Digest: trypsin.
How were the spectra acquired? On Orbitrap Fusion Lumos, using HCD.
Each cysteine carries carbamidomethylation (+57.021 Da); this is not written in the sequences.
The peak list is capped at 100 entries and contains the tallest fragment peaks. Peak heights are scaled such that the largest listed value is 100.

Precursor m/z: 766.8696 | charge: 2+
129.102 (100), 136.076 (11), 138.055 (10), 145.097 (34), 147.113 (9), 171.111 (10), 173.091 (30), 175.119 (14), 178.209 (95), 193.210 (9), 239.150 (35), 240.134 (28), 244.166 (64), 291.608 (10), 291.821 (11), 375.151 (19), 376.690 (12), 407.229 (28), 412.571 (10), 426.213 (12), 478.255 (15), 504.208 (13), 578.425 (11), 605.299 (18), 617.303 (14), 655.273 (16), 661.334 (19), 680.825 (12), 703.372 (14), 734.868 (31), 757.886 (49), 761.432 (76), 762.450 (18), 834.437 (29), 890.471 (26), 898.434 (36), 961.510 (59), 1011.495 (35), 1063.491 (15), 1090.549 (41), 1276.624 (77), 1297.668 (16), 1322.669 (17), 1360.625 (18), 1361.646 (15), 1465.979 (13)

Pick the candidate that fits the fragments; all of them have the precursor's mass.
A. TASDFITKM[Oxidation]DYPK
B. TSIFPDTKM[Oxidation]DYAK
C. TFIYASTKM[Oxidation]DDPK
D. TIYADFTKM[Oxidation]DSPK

Option A. Counting the matched b and y ions gives 7 for A, 2 for B, 2 for C and 2 for D.

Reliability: 99%
Fragment annotation:
147.113,y1 +K
244.166,y2 +P
407.229,y3 +Y
898.434,y7
680.825,y11^2
173.091,b2 +TA
375.151,b4 +SD
129.102,y1-18
834.437,y7-64
504.208,b5-18
145.097,a2
734.868,prec-64^2
136.076,immonium Y